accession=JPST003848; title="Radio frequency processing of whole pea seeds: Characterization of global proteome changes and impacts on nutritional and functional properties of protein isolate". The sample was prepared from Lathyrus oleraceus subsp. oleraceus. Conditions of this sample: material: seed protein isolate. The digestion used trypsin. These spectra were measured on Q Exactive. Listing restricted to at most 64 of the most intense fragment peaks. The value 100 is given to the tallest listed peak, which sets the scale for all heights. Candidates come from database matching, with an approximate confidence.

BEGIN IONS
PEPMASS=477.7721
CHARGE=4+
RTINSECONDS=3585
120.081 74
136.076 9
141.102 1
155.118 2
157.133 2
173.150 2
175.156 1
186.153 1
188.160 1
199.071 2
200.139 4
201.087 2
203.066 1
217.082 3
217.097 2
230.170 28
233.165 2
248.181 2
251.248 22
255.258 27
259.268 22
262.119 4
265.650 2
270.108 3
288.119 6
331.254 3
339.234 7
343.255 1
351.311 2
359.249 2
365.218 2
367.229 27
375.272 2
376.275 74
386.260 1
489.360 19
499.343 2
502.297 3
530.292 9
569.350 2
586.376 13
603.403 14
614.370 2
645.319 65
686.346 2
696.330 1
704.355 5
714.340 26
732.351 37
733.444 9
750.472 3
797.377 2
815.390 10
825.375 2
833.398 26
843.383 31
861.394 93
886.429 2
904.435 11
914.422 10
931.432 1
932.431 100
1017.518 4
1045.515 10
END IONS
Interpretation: (+229.16)-HYDSEAILFNIK(+229.16) (99%)
Mods: a TMT 6/10/11-plex tag on the N-terminus and a TMT 6/10/11-plex tag on K12
Chemical formula: C83[13C]8H140N18[15N]2O24
Monoisotopic mass: 1907.0558 Da
From protein: p54 protein (p54, O49927)
Residues: 145-156
Species: Pisum sativum
Observed mass: 1907.059 Da
Peptide ends: one end was not made by the enzyme
Residues the ladder does not order: none
Assignments: 932.431 [b6] | 861.394 [b5] | 120.081 [immonium F] | 376.275 [y1] | 645.319 [b3] | 732.351 [b4] | 843.383 [b5-H2O] | 230.170 [intact tag] | 367.229 [b1] | 833.398 [a5] | 714.340 [b4-H2O] | 489.360 [y2] | 603.403 [y3] | 586.376 [y3-NH3] | 904.435 [a6] | 914.422 [b6-H2O] | 1045.515 [b7] | 136.076 [immonium Y] | 733.444 [y4-NH3] | 530.292 [b2] | 339.234 [a1] | 288.119 [SEA internal] | 704.355 [a4] | 262.119 [FN internal] | 1017.518 [a7] | 502.297 [a2] | 750.472 [y4] | 217.082 [SE internal] | 270.108 [SEA-H2O internal] | 201.087 [EA internal] | 359.249 [y1-NH3] | 199.071 [SE-H2O internal] | 265.650 [b2 2+] | 203.066 [DS internal]